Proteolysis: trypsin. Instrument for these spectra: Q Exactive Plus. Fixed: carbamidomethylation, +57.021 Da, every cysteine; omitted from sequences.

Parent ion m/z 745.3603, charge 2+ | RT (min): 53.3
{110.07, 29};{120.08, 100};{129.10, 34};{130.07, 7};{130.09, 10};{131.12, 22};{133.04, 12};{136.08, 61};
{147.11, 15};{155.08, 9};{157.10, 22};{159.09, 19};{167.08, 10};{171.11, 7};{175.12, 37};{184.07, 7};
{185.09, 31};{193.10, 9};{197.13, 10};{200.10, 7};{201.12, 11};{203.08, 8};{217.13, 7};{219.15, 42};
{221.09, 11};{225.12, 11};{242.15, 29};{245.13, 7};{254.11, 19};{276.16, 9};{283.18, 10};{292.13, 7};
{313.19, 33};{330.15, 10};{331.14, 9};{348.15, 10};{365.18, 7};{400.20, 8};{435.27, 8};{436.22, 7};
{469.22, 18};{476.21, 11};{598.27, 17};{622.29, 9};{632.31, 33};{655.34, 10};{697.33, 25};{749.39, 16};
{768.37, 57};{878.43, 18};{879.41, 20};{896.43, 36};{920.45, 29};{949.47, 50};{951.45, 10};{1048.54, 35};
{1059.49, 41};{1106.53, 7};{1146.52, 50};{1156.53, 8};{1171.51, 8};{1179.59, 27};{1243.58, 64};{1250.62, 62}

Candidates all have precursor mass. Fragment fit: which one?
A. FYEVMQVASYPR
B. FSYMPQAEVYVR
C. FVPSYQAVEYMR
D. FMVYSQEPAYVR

C, peptide FVPSYQAVEYMR.

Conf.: confident, 99%
Peaks accounted for: {"175.12": "y1 +R", "469.22": "y3 +YM", "598.27": "y4 +E", "697.33": "y5 +V", "768.37": "y6 +A", "896.43": "y7 +Q", "1059.49": "y8 +Y", "1146.52": "y9 +S", "1243.58": "y10 +P", "622.29": "y10(2+)", "879.41": "y7-NH3", "219.15": "a2", "157.10": "PS-CO internal", "167.08": "PS-H2O internal", "171.11": "AV internal", "185.09": "PS internal", "197.13": "VP internal", "200.10": "QA internal", "292.13": "YQ internal", "330.15": "PSY-H2O internal", "348.15": "PSY internal", "476.21": "PSYQ internal", "120.08": "immonium F", "136.08": "immonium Y"}